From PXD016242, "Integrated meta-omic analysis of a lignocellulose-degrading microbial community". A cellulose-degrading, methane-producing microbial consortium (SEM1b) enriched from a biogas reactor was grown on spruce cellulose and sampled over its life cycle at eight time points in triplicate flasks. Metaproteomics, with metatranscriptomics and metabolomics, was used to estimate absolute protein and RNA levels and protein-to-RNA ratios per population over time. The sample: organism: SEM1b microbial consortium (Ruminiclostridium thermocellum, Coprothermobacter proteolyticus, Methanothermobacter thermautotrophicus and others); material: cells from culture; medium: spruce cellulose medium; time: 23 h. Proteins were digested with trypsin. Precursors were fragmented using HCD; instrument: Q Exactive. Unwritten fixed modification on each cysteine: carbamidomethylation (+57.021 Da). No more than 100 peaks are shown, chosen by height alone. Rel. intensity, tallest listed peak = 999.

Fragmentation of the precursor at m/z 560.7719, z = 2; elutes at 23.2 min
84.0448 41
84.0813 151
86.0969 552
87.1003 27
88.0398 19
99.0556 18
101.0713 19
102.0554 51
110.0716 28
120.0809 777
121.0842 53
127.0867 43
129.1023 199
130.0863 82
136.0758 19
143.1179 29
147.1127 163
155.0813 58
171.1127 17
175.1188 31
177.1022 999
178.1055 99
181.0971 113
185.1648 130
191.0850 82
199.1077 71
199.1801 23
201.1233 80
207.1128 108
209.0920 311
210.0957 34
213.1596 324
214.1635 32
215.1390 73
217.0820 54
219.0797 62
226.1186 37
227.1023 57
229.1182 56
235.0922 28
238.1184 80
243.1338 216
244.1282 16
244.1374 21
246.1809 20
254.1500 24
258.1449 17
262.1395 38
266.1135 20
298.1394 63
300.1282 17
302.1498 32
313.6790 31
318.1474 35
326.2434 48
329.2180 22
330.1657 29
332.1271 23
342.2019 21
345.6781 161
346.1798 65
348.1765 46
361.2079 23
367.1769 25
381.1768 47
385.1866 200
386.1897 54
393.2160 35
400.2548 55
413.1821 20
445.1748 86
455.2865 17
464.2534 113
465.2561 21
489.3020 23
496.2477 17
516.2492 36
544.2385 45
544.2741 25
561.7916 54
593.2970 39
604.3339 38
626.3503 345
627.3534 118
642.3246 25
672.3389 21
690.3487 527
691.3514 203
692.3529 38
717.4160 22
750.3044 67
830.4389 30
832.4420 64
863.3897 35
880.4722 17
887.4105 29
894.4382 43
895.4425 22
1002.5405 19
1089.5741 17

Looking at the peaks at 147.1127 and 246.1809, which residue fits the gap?
Taking the difference yields 99.0682, in agreement with valine (V), residue mass 99.0684.

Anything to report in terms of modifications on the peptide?
Yes, as follows: oxidation on M8.

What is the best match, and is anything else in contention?
EPGFPEAM[+15.9949]VK
Certainty: secure

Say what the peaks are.
84.0448 E-H2O immonium | 84.0813 K-NH3 immonium | 102.0554 a1 | 120.0809 F immonium | 121.0842 F immonium M+1 | 129.1023 y1-H2O | 130.0863 y1-NH3 | 147.1127 y1 | 199.1077 a2 | 209.0920 b2-H2O | 210.0957 b2-H2O M+1 | 227.1023 b2 | 246.1809 y2 | 266.1135 b3-H2O | 298.1394 internal PEA | 302.1498 internal PGF | 313.6790 y6-CH4SO++ | 329.2180 y3-CH4SO | 345.6781 y6++ | 346.1798 y6++ M+1 | 393.2160 y3 | 400.2548 y4-CH4SO | 413.1821 b4-H2O | 445.1748 internal PEAM[+15.9949] | 464.2534 y4 | 465.2561 y4 M+1 | 496.2477 y9++ | 593.2970 y5 | 626.3503 y6-CH4SO | 627.3534 y6-CH4SO M+1 | 672.3389 y6-H2O | 690.3487 y6 | 691.3514 y6 M+1 | 692.3529 y6 M+2 | 830.4389 y8-CH4SO | 894.4382 y8 | 895.4425 y8 M+1
Further peaks fit a co-eluting peptide: M[+15.9949]AVEM[+15.9949]SGLDLDKVDK, charge 3, m/z 561.61; its peaks: 219.0797 b2 | 262.1395 y2 | 318.1474 b3 | 361.2079 y3 | 489.3020 y4 | 604.3339 y5 | 717.4160 y6 | 832.4420 y7 | 1002.5405 y9 | 1089.5741 y10